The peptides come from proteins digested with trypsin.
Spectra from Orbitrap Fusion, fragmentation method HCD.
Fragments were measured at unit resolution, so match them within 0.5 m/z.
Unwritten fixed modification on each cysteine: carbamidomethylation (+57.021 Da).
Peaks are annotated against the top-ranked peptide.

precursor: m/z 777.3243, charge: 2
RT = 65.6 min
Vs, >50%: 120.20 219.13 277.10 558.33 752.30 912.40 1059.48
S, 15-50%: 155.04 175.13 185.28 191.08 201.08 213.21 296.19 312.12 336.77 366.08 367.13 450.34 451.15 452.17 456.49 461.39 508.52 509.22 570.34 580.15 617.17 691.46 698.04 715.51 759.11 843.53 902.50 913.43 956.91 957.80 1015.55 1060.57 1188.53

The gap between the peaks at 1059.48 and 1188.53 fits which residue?
Gap of 129.05 observed, consistent with residue mass 129.04 for glutamate (E).

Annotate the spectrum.
* 451.15 = y(4)
* 580.15 = y(5)
* 752.30 = y(7)
* 912.40 = y(8)
* 1059.48 = y(9)
* 1188.53 = y(10)
* 219.13 = b(2)
* 366.08 = b(3)
* 201.08 = b(2)-H2O
* 191.08 = a(2)
* 913.43 = y(8) iso1
* 1060.57 = y(9) iso1

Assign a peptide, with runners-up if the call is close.
* FAFEFCATESCGK (0.99)

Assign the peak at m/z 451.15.
At m/z 451.15 the ion is y(4), which denotes the last 4 residues (SCGK), charge 1+.

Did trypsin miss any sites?
Zero missed sites.